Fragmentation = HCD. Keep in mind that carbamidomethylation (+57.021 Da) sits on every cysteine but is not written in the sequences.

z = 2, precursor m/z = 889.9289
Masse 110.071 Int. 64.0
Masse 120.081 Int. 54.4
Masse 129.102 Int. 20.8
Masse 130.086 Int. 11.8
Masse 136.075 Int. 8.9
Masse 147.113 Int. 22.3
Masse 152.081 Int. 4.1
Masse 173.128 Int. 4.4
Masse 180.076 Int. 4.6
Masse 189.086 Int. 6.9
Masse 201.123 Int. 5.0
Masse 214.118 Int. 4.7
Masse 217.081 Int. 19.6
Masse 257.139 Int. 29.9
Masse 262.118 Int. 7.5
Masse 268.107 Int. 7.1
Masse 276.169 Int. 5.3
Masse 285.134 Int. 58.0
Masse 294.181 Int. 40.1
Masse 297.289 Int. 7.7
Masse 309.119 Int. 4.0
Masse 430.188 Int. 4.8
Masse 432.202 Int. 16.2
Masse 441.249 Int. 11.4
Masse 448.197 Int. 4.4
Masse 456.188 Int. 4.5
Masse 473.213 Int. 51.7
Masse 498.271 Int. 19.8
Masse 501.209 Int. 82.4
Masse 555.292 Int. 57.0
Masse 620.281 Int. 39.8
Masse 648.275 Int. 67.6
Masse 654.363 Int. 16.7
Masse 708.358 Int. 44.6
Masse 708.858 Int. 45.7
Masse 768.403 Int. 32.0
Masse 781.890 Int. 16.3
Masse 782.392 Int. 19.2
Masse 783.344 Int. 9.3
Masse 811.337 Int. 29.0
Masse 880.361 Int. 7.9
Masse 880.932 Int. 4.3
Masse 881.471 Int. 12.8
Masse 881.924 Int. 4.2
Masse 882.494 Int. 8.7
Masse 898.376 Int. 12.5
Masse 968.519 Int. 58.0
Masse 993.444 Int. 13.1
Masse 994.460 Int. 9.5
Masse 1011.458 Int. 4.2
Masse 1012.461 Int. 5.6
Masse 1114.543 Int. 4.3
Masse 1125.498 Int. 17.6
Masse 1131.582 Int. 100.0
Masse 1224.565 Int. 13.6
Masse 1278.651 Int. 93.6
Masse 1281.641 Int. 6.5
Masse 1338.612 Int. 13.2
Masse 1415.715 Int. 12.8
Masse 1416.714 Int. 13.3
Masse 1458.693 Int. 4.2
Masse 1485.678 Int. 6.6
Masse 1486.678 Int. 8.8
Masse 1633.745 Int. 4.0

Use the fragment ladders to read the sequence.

The 2+ precursor ion, m/z 889.9289, has neutral mass 1777.843 Da.

y ions, from the C-terminus, starting at water plus a proton (19.018):
y1 147.113: +128.095 = K
y2 294.181: +147.068 = F
y3 441.249: +147.068 = F
y4 498.271: +57.022 = G
y5 555.292: +57.021 = G
y6 654.363: +99.071 = V
y7 768.403: +114.040 = N
y9 968.519: +200.116 = maybe L/I + S, or T + V; order not shown
y10 1131.582: +163.063 = Y
y11 1278.651: +147.069 = F
y12 1415.715: +137.064 = H
MH+ - last y ion: 363.14 = a gap (residues unknown)

The b series is read from the N-terminus and starts from a proton (1.007):
b2 217.081: +216.074 = maybe D + T, or E + S; order not shown
b4 501.209: +284.128 = maybe F + H; order not shown
b5 648.275: +147.066 = F
b6 811.337: +163.062 = Y
b7 898.376: +87.039 = S
b8 1011.458: +113.082 = L/I
b9 1125.498: +114.040 = N
b10 1224.565: +99.067 = V
b? 1338.612: +114.047 = maybe N, or G + G
b? 1485.678: +147.066 = F
Delta mass, final b ion to full peptide (MH+ minus water): 275.16 = maybe F + K; order not shown

Across the two ladders, b 217.081 to the complement of y 1415.715: 147.06 = F

Sequence with mass gaps: (216.074 Da)FHFYSLNVGGFFK. Mass does not tell L from I, so L stands for either.

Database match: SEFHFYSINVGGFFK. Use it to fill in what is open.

216.074 = SE (calculated 216.075)
Peptide mass: 1777.846 Da (calculated).

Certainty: confident
Fragment ions:
m/z 110.07: immonium H
m/z 120.08: immonium F
m/z 129.10: y(1)-H2O
m/z 130.09: y(1)-NH3
m/z 136.08: immonium Y
m/z 147.11: y(1)
m/z 173.13: int SI-CO
m/z 189.09: a(2)
m/z 201.12: int SI
m/z 214.12: int NV
m/z 217.08: b(2)
m/z 257.14: int FH-CO
m/z 262.12: int GGF
m/z 276.17: y(2)-H2O
m/z 285.13: int FH
m/z 294.18: y(2)
m/z 432.20: int FHF
m/z 441.25: y(3)
m/z 448.20: int HFY
m/z 473.21: a(4)
m/z 498.27: y(4)
m/z 501.21: b(4)
m/z 555.29: y(5)
m/z 620.28: a(5)
m/z 648.28: b(5)
m/z 654.36: y(6)
m/z 708.36: y(12)++
m/z 708.86: y(12)++ M+1
m/z 768.40: y(7)
m/z 781.89: y(13)++
m/z 782.39: y(13)++ M+1
m/z 783.34: a(6)
m/z 811.34: b(6)
m/z 880.36: b(7)-H2O
m/z 880.93: p-H2O++
m/z 898.38: b(7)
m/z 968.52: y(9)
m/z 993.44: b(8)-H2O
m/z 1011.46: b(8)
m/z 1125.50: b(9)
m/z 1131.58: y(10)
m/z 1224.57: b(10)
m/z 1278.65: y(11)
m/z 1338.61: b(12)
m/z 1415.72: y(12)
m/z 1416.71: y(12) M+1
m/z 1485.68: b(13)
m/z 1486.68: b(13) M+1